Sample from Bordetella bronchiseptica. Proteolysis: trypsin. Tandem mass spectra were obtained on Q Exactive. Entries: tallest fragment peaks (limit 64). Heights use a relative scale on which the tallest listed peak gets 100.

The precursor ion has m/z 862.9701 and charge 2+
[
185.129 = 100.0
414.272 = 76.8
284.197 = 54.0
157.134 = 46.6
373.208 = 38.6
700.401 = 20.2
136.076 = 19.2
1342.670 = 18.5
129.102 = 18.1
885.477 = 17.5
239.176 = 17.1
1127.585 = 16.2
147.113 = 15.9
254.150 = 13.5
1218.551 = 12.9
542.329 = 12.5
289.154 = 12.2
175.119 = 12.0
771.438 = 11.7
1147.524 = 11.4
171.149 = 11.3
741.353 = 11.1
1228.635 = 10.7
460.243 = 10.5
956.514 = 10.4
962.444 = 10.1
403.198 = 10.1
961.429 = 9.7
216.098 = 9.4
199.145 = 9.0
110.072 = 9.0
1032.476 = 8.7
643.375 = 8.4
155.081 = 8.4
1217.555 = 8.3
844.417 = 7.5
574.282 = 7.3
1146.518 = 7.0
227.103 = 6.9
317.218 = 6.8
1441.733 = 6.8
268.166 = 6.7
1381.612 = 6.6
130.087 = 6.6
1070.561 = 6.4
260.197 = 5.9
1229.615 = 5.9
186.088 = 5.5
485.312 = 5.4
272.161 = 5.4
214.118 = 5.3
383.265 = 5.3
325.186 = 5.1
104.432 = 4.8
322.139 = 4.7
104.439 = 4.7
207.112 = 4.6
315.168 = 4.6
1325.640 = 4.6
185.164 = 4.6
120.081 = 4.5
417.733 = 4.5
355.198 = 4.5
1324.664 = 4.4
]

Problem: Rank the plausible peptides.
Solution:
1. ALVVNTGNANAGTGAPGLK - 0.99

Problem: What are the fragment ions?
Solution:
y1-H2O 129.102
y1-NH3 130.087
y1 147.113
internal-PG 155.081
a2 157.134
internal-VV-CO 171.149
b2 185.129
internal-NA 186.088
internal-VV 199.145
internal-VN 214.118
internal-NT 216.098
y2 260.197
internal-PGL 268.166
b3 284.197
internal-VNT 315.168
y3 317.218
b4 383.265
y4 414.272
y5 485.312
y6 542.329
y7 643.375
y8 700.401
y9 771.438
y10 885.477
y11 956.514
y12 1070.561
y13 1127.585
y14 1228.635
y15-H2O 1324.664
y15-NH3 1325.640
y15 1342.670
y16 1441.733

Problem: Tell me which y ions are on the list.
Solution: y1, y2, y3, y4, y5, y6, y7, y8, y9, y10, y11, y12, y13, y14, y15 and y16.

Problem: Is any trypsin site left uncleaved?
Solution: None.

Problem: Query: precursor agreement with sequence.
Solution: Computed m/z 862.9681, giving +2.3 ppm error.

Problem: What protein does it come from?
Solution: Arginine biosynthesis bifunctional protein ArgJ (argJ, Q7WF54), residues 76 to 94.